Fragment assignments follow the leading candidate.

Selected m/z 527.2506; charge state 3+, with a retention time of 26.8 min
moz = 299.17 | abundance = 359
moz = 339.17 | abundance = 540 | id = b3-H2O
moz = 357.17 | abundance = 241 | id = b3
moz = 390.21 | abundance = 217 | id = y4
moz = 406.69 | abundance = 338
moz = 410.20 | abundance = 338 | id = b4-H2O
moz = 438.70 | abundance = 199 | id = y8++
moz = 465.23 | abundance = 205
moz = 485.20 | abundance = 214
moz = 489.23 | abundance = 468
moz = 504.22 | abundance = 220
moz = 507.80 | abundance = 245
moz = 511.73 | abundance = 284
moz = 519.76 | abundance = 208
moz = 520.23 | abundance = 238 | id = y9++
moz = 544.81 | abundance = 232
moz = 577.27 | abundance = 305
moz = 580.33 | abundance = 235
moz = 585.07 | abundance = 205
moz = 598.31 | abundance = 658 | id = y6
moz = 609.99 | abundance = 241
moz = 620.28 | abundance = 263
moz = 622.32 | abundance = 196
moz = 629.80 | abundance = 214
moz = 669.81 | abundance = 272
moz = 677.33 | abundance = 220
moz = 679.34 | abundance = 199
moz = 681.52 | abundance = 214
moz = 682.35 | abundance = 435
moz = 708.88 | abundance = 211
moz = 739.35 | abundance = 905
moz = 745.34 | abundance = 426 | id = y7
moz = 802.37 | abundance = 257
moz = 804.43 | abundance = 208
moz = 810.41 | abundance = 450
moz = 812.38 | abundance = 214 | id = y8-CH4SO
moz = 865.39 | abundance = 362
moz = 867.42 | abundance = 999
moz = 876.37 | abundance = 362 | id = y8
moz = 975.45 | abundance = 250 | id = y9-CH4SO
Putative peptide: EINAIYMM[Oxidation]AHSGAR
Confidence: probable
Mods: oxidation on M8 | Protein match: DNA-directed RNA polymerase subunit beta' (rpoC, Q9AAU1) | Organism: Caulobacter vibrioides | Residues whose order the peaks leave open: E1-N3, A4-I5, A9-H10, S11-R14

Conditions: Sample species: Caulobacter vibrioides NA1000. Conditions of this sample: strain: NA1000; material: whole cells. The protein sample was treated with trypsin for digestion. Which instrument? timsTOF Pro.